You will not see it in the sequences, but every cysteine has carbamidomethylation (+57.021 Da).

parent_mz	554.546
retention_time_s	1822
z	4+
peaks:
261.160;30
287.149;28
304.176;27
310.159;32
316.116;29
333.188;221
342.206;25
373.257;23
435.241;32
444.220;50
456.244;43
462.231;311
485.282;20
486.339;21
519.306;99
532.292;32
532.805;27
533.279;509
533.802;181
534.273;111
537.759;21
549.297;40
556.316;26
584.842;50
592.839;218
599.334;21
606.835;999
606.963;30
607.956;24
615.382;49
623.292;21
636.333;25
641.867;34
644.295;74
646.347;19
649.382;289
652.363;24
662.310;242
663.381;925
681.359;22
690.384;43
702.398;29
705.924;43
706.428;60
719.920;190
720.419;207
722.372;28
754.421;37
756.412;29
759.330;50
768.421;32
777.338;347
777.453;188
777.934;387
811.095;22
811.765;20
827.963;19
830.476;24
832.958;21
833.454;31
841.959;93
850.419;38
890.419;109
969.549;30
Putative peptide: FRPRPQSPVFLLDEAESAR, very strong, 99%
Modified residues: none
Molecular formula: C99H155N29O29
Monoisotopic mass: 2214.1546 Da
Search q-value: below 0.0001
Measured neutral mass: 2214.155 Da
Order taken from the database: F1-R2, P3-S7, P8-F10, S17-R19
Marked peaks: internal FL 261.16, b2-NH3 287.15, b2 304.18, internal DEA 316.12, y3 333.19, b7²⁺ 435.24, y4-H2O 444.22, y4 462.23, b10²⁺ 606.84, y6-H2O 644.30, y6 662.31, b11²⁺ 663.38, b12²⁺ 719.92, b12²⁺ M+1 720.42, y7-H2O 759.33, b13-H2O²⁺ 768.42, y7 777.34, b14-H2O²⁺ 832.96, b14-H2O²⁺ M+1 833.45, b14²⁺ 841.96, y8 890.42

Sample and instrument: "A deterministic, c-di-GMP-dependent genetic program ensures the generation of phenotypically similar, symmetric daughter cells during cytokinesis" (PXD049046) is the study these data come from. The analysed material came from Myxococcus xanthus. Experimental condition: material: cells; treatment: biotin 100 µM and cephalexin 35 µg/ml; time: 4 h; medium: 1% CTT liquid medium; extract: streptavidin enrichment of biotinylated proteins, on-bead tryptic digest. For digestion, trypsin was used. Instrument: Orbitrap Exploris 480 (fragmentation by HCD).